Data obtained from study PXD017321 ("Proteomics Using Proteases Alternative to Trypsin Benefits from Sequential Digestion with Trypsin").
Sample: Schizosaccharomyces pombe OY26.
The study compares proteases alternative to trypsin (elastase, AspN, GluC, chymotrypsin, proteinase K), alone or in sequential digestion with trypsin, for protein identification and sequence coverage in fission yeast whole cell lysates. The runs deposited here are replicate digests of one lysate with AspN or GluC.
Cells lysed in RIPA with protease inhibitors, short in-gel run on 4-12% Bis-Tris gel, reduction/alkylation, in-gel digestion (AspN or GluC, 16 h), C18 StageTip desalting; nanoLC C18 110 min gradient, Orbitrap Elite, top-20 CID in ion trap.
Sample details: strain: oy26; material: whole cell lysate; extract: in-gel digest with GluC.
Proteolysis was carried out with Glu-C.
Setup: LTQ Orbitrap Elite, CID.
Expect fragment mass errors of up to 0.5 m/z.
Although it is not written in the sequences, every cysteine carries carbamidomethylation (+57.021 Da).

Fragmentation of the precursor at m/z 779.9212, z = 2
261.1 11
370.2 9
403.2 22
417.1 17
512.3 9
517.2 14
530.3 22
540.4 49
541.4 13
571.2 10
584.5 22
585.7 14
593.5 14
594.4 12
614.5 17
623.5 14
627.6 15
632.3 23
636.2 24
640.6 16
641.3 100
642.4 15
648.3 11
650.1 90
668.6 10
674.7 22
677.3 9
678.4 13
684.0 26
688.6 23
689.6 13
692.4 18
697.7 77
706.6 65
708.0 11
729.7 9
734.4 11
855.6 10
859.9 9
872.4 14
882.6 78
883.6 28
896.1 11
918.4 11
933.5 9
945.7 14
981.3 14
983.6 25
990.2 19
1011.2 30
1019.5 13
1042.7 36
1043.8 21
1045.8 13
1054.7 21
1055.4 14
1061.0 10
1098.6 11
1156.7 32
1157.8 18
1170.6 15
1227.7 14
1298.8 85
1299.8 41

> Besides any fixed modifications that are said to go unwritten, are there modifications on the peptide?
No modification to report.

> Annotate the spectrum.
y2: 261.1
b3: 370.2
a5: 512.3
b5: 540.4
b5 isotope: 541.4
b11(2+): 614.5
b6-18: 623.5
b12(2+): 650.1
y6: 677.3
b13(2+): 706.6
b8: 882.6
b8 isotope: 883.6
y8: 918.4
b9: 983.6
y9: 1019.5
b10: 1098.6
b11: 1227.7
b12: 1298.8
b12 isotope: 1299.8

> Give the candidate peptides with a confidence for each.
1. KQLGLTQITDEAIE | almost certain, 99%

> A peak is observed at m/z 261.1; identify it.
The identity of the m/z 261.1 peak is y2: the last 2 residues (IE), charge 1+.

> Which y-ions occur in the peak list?
y2, y6, y8 and y9.

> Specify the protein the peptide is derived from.
Adenylosuccinate lyase (ade8, O60105), residues 45 to 58.